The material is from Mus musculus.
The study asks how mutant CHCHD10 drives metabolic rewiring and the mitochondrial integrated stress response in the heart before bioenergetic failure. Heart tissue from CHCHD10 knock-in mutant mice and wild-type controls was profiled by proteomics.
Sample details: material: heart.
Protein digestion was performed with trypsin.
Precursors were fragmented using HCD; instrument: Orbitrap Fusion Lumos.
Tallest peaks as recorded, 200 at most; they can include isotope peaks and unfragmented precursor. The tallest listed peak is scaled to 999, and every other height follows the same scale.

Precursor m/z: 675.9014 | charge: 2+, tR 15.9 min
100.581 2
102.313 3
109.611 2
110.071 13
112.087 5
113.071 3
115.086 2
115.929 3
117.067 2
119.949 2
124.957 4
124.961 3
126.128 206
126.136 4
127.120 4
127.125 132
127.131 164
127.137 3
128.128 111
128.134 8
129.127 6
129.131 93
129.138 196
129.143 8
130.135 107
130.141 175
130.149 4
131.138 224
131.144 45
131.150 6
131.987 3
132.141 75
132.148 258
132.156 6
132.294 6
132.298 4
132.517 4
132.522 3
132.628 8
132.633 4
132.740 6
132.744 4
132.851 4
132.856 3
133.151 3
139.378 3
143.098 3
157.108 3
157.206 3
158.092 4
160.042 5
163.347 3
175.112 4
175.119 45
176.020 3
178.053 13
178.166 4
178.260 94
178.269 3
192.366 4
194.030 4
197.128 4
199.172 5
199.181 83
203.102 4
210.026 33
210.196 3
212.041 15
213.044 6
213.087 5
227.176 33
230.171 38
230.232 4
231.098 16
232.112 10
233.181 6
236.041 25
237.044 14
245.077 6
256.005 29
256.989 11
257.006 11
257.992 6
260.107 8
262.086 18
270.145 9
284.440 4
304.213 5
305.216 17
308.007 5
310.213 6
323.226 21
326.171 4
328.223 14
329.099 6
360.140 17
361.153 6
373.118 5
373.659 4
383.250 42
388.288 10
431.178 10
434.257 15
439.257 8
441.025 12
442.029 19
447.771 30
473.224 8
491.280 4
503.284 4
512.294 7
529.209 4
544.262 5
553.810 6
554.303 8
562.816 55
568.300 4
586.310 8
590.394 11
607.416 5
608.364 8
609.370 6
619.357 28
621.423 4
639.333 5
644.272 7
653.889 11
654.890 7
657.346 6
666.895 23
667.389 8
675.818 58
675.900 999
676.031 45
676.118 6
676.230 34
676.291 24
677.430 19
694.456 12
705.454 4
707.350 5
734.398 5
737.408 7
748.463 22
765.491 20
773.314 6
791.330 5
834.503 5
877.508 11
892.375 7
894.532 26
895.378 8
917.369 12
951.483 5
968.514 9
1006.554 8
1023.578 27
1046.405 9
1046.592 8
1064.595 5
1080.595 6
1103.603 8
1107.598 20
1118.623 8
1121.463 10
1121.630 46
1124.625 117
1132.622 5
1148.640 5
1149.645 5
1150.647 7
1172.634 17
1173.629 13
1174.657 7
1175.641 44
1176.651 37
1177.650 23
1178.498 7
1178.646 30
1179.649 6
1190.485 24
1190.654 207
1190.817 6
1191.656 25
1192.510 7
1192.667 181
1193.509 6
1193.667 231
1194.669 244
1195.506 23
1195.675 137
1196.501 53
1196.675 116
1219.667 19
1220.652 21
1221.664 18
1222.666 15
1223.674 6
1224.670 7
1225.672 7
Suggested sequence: LITEEASK(tmtpro)R
Probability correct: 99%
Mods: a TMTpro tag on K8; Formula: C52[13C]7H104N14[15N]2O19; Error: +3.2 ppm; Bond coverage: 8 of 8; Protein's organism: Mus musculus; Observed mass: 1349.788 Da
Explained peaks: y1 at 175.119, y2 at 607.416, y3 at 694.456, y4 at 765.491, y4(2+) at 383.250, y5 at 894.532, y5(2+) at 447.771, y6 at 1023.578, y6(2+) at 512.294, y7 at 1124.625, y7(2+) at 562.816, y8(2+) at 619.357, b2 at 227.176, b3 at 328.223, b5 at 586.310, b6 at 657.346, y1-H2O at 157.108, y1-NH3 at 158.092, y2-NH3 at 590.394, y4-NH3 at 748.463, y5-NH3 at 877.508, y6-NH3 at 1006.554, y6-H2O(2+) at 503.284, y7-NH3 at 1107.598, y7-H2O(2+) at 553.810, y7-NH3(2+) at 554.303, b3-H2O at 310.213, b4-H2O at 439.257, b5-H2O at 568.300, b6-H2O at 639.333, a2 at 199.181, precursor-H2O(2+) at 666.895, precursor(2+) at 675.900, internal TEE at 360.140, internal TEEA at 431.178, internal ITEE at 473.224, Imm-R-NH3 at 112.087, whole tag at 305.216, tag reporter at 126.128, tag reporter at 126.136, tag reporter at 127.120, tag reporter at 127.125, tag reporter at 127.131, tag reporter at 127.137, tag reporter at 128.128, tag reporter at 128.134, tag reporter at 129.127, tag reporter at 129.131, tag reporter at 129.138, tag reporter at 129.143, tag reporter at 130.135, tag reporter at 130.141, tag reporter at 131.138, tag reporter at 131.144, tag reporter at 131.150, tag reporter at 132.141, tag reporter at 132.148, tag reporter at 133.151